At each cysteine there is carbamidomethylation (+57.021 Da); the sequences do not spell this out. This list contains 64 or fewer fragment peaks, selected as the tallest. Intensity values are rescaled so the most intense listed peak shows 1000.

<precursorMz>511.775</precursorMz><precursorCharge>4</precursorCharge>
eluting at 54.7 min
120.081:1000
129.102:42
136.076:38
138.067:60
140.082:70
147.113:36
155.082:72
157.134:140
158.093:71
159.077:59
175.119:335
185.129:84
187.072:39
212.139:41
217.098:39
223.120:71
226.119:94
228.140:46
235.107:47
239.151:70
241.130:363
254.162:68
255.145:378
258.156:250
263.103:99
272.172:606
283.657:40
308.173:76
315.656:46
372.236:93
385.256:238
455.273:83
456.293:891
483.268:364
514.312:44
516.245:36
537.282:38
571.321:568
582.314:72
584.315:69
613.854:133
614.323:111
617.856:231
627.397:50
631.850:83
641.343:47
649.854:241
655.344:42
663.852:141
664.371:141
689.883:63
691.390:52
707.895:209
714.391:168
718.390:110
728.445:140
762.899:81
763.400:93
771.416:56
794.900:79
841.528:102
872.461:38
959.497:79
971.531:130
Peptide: TRPQM(ox)STVRPGVFN(deam)ALPR (0.99)
Molecular formula: C88H146N28O26S; Theoretical neutral mass: 2043.0684 Da; Intensity explained: 73%; Bonds covered: 12 of 17; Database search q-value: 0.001
Labelled peaks: 120.08 [imm. F], 155.08 [PG internal], 157.13 [AL-28 internal], 158.09 [y1-17], 159.08 [N(deam)A-28 internal], 175.12 [y1], 185.13 [AL internal], 187.07 [N(deam)A internal], 226.12 [PQ internal], 235.11 [FN(deam)-28 internal], 241.13 [b2-17], 254.16 [y2-18], 255.15 [y2-17], 258.16 [b2], 263.10 [FN(deam) internal], 272.17 [y2], 315.66 [b5(2+)], 385.26 [y3], 455.27 [a4], 456.29 [y4], 483.27 [b4], 516.25 [PGVFN(deam) internal], 537.28 [b9(2+)], 571.32 [y5], 613.85 [y11(2+)], 614.32 [b11(2+)], 655.34 [b12-17(2+)], 663.85 [b12(2+)], 707.90 [y13(2+)], 718.39 [y6], 794.90 [b14(2+)], 971.53 [y9]

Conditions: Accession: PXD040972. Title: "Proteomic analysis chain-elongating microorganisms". Experimental condition: organism: Clostridium kluyveri-dominated enrichment culture; material: cell pellet; medium: mineral medium. Protein cleavage by trypsin. Setup: Q Exactive, HCD.